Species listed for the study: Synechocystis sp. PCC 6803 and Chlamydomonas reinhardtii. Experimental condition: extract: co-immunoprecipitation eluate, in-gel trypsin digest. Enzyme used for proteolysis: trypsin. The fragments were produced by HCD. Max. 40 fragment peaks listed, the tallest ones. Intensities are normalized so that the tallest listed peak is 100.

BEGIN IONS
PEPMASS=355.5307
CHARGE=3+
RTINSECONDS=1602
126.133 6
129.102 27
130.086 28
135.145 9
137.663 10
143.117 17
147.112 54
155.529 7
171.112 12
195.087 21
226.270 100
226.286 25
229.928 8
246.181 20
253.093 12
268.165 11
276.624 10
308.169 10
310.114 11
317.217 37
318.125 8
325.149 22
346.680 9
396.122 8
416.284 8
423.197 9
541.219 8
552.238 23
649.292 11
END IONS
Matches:
1. LGHDEPVAVK	very strong
Mods: none
Molecular formula: C47H77N13O15
Theoretical neutral mass: 1063.5662 Da
Species: Chlamydomonas reinhardtii
Precursor neutral mass: 1063.570 Da
Order not shown by the fragments: L1-G2
Assignments:
147.112	y(1)
246.181	y(2)
317.217	y(3)
416.284	y(4)
171.112	b(2)
308.169	b(3)
423.197	b(4)
552.238	b(5)
276.624	b(5)++
649.292	b(6)
325.149	b(6)++
129.102	y(1)-H2O
130.086	y(1)-NH3
143.117	a(2)
195.087	internal GH
253.093	internal HD
268.165	internal PVA
310.114	internal GHD